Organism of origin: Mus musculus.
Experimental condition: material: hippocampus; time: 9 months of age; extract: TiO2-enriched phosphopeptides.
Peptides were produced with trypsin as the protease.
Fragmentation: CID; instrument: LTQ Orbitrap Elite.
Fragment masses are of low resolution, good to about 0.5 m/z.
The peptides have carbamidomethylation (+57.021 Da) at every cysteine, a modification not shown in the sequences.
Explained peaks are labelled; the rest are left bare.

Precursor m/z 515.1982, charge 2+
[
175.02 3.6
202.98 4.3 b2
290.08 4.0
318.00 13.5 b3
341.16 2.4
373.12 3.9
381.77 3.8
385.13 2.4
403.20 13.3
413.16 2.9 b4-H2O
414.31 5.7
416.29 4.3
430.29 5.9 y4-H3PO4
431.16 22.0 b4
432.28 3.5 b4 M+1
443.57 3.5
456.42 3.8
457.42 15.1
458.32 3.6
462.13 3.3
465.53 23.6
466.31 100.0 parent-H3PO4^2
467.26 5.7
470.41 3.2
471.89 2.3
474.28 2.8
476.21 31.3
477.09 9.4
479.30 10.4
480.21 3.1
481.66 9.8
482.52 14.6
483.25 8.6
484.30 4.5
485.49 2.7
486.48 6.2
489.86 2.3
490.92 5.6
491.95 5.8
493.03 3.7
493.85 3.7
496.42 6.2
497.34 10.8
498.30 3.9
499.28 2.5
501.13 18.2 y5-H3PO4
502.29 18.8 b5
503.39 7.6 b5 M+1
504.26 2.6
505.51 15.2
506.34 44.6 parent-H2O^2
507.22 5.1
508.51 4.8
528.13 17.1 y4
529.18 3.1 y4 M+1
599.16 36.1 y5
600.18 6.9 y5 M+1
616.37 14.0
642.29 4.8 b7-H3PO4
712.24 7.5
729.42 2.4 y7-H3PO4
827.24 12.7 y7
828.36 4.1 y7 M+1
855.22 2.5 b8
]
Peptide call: SDDIAS(ph)ADR
Confidence: 99%
Close rivals: -
Modifications: phosphorylation on S6
Elemental formula: C36H61N12O21P
Backbone bonds with an ion: 5 of 8
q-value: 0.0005
From protein: CaM kinase-like vesicle-associated protein (Camkv, Q3UHL1)
Residues: 387-395
Taxon: Mus musculus